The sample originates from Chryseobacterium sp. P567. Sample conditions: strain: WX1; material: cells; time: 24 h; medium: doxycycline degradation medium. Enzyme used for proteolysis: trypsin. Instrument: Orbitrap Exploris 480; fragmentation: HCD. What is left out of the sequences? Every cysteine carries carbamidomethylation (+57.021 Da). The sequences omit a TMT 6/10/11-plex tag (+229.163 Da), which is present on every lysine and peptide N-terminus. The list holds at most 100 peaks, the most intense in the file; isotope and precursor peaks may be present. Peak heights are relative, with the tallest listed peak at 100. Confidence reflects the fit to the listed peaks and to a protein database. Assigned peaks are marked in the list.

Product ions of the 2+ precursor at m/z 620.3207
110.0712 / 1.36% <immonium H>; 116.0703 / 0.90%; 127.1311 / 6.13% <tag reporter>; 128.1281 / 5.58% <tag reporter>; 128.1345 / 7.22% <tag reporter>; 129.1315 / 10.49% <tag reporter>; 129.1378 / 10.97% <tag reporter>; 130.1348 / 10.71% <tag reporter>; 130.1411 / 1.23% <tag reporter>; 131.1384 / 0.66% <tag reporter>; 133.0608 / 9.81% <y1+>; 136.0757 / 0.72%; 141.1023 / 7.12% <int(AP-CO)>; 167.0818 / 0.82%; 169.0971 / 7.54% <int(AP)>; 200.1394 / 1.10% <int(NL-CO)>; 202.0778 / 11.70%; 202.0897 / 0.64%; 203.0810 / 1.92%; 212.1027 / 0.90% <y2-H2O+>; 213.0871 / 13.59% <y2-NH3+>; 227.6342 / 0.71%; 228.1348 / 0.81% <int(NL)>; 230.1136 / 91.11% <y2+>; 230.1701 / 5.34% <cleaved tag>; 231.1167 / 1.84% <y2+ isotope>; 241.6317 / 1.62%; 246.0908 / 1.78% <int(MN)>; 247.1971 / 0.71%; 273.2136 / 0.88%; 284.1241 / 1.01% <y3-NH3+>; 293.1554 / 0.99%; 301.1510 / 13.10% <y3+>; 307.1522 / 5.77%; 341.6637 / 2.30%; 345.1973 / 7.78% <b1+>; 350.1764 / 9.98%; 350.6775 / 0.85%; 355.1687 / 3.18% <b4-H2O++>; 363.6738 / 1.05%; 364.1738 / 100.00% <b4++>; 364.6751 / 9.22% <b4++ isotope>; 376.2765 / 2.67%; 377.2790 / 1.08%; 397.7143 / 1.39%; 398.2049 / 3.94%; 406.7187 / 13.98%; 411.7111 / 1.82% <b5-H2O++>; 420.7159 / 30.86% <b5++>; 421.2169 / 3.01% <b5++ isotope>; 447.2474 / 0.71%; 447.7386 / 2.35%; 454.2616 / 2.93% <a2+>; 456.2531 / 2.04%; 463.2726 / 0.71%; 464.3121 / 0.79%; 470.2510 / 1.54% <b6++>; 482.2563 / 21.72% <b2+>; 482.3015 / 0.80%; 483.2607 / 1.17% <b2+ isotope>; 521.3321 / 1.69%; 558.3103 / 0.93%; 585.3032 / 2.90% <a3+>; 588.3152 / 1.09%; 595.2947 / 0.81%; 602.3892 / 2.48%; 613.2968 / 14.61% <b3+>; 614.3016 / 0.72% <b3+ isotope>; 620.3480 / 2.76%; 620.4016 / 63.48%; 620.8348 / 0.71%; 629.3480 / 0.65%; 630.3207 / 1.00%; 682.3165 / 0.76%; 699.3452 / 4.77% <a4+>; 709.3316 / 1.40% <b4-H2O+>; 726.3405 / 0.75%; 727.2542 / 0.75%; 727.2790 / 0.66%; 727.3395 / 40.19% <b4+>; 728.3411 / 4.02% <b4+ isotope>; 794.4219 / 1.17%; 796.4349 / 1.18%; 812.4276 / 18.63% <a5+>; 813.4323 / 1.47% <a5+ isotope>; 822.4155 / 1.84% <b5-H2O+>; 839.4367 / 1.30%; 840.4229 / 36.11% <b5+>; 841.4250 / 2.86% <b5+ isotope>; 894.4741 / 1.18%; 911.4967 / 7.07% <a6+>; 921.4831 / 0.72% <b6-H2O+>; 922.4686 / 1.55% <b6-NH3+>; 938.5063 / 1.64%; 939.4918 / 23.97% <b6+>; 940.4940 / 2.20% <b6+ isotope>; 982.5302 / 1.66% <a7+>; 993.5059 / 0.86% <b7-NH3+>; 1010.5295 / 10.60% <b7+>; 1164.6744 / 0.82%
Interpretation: DHMNLVAPN (high, 99%)
Molecular formula: C50[13C]4H87N14[15N]O16S
Calculated monoisotopic mass: 1238.6280 Da
Precursor error: -1.0 ppm
Bond coverage: 8 of 8
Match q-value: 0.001
Stretches of unproven order: none